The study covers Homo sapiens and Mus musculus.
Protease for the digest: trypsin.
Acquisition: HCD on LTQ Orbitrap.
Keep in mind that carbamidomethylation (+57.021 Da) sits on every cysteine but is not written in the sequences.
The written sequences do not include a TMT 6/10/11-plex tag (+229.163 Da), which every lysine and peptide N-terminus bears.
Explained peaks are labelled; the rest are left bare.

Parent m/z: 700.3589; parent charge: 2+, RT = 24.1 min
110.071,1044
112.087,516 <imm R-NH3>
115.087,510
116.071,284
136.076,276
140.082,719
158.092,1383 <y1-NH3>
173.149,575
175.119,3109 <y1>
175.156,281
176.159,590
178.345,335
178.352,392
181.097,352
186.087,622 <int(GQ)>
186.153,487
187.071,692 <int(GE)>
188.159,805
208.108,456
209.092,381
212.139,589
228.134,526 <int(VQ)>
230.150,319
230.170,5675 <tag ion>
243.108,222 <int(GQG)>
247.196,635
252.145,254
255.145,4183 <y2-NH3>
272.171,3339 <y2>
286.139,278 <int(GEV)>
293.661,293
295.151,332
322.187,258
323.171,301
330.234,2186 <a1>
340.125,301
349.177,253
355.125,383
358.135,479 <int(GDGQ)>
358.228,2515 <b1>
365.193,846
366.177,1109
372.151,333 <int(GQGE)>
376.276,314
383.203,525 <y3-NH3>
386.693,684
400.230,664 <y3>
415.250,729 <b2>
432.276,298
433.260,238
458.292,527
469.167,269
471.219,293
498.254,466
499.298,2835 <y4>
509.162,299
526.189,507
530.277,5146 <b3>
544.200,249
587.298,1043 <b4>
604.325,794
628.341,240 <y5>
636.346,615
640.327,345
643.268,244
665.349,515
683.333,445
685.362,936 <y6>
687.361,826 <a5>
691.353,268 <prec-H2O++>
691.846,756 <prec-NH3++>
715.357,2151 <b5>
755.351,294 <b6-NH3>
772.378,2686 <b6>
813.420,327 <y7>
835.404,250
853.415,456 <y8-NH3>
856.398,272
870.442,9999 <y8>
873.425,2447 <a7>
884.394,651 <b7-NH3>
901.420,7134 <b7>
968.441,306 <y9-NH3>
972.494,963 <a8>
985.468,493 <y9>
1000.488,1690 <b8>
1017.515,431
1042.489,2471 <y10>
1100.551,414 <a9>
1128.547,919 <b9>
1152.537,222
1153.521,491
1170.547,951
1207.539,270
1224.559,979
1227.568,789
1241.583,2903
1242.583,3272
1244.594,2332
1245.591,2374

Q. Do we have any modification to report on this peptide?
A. No.

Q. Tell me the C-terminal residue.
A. Residue: arginine (R).

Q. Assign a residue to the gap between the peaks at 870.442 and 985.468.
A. The spacing comes out at 115.026. That corresponds to aspartate (D), residue mass 115.027.

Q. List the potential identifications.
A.
* QGDGQGEVQPR, probability 99%